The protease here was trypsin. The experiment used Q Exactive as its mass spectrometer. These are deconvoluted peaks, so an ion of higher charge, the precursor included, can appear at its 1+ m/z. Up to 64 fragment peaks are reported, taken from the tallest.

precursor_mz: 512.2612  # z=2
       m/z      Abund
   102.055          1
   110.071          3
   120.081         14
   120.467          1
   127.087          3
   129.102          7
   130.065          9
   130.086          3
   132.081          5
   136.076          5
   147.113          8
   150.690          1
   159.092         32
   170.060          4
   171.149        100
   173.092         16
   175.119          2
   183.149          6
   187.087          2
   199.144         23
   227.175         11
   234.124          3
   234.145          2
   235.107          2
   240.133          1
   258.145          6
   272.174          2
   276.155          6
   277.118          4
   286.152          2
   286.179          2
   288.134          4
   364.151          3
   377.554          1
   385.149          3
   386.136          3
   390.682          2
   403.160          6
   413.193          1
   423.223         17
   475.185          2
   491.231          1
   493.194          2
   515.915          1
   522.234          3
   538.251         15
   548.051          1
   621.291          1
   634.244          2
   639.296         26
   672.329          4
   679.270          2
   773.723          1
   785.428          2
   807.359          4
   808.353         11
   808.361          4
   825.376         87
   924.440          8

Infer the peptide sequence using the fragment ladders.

From precursor m/z 512.2612 and charge 2+, the neutral mass comes to 1022.508 Da.

y ions read from the C-terminal end; the starting point is water plus a proton (19.018):
y1 147.113: +128.095 = K
y2 276.155: +129.042 = E
y3 423.223: +147.068 = F
y4 538.251: +115.028 = D
y5 639.296: +101.045 = T
y6 825.376: +186.080 = W
y7 924.440: +99.064 = V
Subtract the last y ion from the whole peptide (MH+): 99.08 = V

The assignment is VVWTDFEK, and calculation gives its mass as 1022.507 Da.

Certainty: firm
Marked peaks: {"102.055": "immonium E", "120.081": "immonium F", "129.102": "y1-H2O", "130.086": "y1-NH3", "147.113": "y1", "159.092": "immonium W", "171.149": "a2", "199.144": "b2", "258.145": "y2-H2O", "276.155": "y2", "277.118": "internal FE", "286.152": "internal VW", "288.134": "internal WT", "364.151": "internal TDF", "385.149": "internal WTD-H2O", "403.160": "internal WTD", "413.193": "y6++", "423.223": "y3", "493.194": "internal TDFE", "538.251": "y4", "621.291": "y5-H2O", "639.296": "y5", "807.359": "y6-H2O", "808.353": "y6-NH3", "825.376": "y6", "924.440": "y7"}